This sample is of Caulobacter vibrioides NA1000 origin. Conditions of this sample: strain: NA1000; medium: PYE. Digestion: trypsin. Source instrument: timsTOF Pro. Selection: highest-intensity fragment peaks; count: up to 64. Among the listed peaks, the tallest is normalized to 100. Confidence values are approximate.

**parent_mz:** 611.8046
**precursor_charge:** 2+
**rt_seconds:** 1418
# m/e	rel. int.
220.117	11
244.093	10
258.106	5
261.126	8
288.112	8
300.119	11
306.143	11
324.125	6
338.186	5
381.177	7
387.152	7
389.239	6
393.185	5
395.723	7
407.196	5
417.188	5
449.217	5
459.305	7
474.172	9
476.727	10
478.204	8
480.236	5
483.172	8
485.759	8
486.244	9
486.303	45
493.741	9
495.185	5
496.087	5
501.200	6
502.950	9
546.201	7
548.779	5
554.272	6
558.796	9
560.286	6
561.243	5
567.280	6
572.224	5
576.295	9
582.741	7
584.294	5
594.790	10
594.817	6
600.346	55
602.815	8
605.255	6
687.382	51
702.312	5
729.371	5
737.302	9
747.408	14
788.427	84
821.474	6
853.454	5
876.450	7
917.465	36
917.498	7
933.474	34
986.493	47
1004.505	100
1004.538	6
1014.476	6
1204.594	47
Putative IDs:
1. AFSETSNPITR	high, 99%
PTMs: none
Error: -3.5 ppm
Explained intensity: 52%
Backbone bonds with an ion: 7 of 10
Taxon: Caulobacter vibrioides
Neutral mass: 1221.595 Da
Order not shown by the fragments: P8-R11
Fragment ions: b3 306.14, y4 486.30, y9-H2O 2+ 493.74, y10-H2O 2+ 567.28, y10 2+ 576.30, y5 600.35, b6-H2O 605.26, y6 687.38, b7 737.30, y7 788.43, y8 917.47, y9-H2O 986.49, y9 1004.51